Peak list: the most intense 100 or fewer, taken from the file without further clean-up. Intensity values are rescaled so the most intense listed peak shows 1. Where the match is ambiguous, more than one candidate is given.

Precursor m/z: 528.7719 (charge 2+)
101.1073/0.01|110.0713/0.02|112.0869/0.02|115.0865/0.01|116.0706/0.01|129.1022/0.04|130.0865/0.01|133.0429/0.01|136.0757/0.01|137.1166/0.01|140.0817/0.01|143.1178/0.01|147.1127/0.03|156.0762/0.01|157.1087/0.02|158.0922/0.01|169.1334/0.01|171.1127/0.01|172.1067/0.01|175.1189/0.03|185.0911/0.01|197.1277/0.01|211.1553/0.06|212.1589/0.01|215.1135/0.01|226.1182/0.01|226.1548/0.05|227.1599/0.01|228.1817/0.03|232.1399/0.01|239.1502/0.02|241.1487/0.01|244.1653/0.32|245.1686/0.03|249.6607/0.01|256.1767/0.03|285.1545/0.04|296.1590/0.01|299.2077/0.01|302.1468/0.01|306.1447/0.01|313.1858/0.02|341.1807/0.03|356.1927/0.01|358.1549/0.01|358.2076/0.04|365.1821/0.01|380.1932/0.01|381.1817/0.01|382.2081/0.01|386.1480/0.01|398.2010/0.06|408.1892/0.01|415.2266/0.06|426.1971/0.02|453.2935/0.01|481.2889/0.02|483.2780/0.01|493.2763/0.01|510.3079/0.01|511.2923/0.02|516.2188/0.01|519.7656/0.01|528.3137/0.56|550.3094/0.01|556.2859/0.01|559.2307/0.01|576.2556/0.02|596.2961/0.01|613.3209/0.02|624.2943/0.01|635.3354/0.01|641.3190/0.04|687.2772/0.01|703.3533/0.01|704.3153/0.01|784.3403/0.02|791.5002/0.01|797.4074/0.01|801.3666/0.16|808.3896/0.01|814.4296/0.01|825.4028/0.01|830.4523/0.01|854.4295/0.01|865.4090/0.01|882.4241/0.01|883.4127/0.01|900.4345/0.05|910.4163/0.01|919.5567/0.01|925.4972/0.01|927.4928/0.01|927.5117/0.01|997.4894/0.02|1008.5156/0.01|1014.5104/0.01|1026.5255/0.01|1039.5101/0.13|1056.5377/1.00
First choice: RVPQC[+57.0215]PSGR
Assignment confidence: firm, 99%
Could also be: none found
Modified residues: carbamidomethylation on C5; Elemental formula: C42H73N17O13S; Calculated monoisotopic mass: 1055.5294 Da; Precursor error: -0.2 ppm; Share of listed intensity explained: 46%; Cleavages seen: 7 of 8; Order taken from the database: P6-S7
Labelled peaks:
mz,ion
175.12,y(1)
232.14,y(2)
576.26,y(5)
704.32,y(6)
801.37,y(7)
900.43,y(8)
256.18,b(2)
481.29,b(4)
241.15,b(4)^2
641.32,b(5)
825.40,b(7)
882.42,b(8)
157.11,y(1)-H2O
158.09,y(1)-NH3
215.11,y(2)-NH3
302.15,y(3)-NH3
559.23,y(5)-NH3
784.34,y(7)-NH3
883.41,y(8)-NH3
239.15,b(2)-NH3
624.29,b(5)-NH3
228.18,a(2)
453.29,a(4)
613.32,a(5)
797.41,a(7)
854.43,a(8)
519.77,parent-H2O^2
1056.54,parent
112.09,imm R-NH3
133.04,imm C(cam)

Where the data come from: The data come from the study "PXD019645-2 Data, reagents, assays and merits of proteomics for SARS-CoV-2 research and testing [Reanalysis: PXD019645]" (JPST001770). Protein digestion was performed with trypsin. The data come from Orbitrap Fusion Lumos.